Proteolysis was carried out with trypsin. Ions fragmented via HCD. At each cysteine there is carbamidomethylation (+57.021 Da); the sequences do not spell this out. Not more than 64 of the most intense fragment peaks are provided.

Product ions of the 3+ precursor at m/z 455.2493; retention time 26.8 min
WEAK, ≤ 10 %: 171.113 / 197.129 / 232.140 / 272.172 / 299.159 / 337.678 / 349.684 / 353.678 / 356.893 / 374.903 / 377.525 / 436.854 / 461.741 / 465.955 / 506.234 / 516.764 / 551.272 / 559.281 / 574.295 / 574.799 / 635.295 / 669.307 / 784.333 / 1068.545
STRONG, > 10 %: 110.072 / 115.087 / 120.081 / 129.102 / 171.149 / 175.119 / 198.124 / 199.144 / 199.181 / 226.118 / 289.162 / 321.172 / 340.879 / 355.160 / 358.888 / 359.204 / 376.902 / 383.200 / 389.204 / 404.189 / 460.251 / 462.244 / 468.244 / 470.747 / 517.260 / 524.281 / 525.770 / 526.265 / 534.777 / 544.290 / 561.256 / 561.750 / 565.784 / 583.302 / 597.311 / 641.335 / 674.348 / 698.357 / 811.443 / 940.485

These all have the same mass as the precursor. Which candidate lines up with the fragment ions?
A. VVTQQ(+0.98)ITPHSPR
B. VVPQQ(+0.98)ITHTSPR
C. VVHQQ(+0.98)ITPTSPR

Option B. In terms of matched b and y ions, the counts are 5 for A, 15 for B and 6 for C.

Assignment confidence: secure
Peaks accounted for: 110.072 Imm-H; 171.149 a2; 175.119 y1; 197.129 internal-VP; 198.124 internal-PQ-CO; 199.144 b2; 226.118 internal-PQ; 272.172 y2; 299.159 y5^2; 349.684 y6^2; 355.160 internal-PQQ(+0.98); 359.204 y3; 389.204 y10^3; 460.251 y4; 461.741 y8-H2O^2; 462.244 y8-H2O^2+i; 468.244 internal-PQQ(+0.98)I; 470.747 y8^2; 525.770 y9-H2O^2; 526.265 y9-NH3^2; 534.777 y9^2; 574.295 y10-H2O^2; 574.799 y10-H2O^2+i; 583.302 y10^2; 597.311 y5; 698.357 y6; 811.443 y7; 940.485 y8; 1068.545 y9